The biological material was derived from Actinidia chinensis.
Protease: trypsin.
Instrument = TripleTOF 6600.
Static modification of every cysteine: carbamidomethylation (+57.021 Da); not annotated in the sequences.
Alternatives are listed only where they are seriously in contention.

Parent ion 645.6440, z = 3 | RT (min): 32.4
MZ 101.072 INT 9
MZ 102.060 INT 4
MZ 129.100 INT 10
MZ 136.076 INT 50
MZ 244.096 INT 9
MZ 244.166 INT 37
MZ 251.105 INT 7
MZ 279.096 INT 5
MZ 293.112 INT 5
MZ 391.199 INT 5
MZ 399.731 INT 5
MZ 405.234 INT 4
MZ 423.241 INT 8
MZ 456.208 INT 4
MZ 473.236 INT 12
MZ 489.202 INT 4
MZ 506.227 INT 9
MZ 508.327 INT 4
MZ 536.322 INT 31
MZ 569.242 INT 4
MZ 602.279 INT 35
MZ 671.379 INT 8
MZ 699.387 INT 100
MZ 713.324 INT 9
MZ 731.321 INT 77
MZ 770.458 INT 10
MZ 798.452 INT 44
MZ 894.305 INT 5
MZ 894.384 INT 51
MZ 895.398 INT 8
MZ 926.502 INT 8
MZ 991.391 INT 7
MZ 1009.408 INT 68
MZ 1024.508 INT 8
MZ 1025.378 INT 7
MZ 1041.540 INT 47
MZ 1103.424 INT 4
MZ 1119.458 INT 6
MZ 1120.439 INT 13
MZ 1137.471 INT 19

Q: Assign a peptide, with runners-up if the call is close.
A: KFFIYVQDYEENDPK
Chance of being right: 0.99

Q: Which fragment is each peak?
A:
  699.387 b5
  731.321 y6
  1009.408 y8
  894.384 y7
  136.076 Imm-Y
  1041.540 b8
  798.452 b6
  244.166 y2
  602.279 y5
  536.322 b4
  1137.471 y9
  1120.439 y9-NH3
  473.236 y4
  770.458 a6
  506.227 int YVQD
  101.072 Imm-Q
  423.241 b3
  1024.508 b8-NH3
  895.398 y14-NH3++
  251.105 int DY-CO
  1119.458 y9-H2O
  279.096 int DY
  391.199 int YVQ
  293.112 int YE
  399.731 b6++
  456.208 y4-NH3
  569.242 y9++
  508.327 a4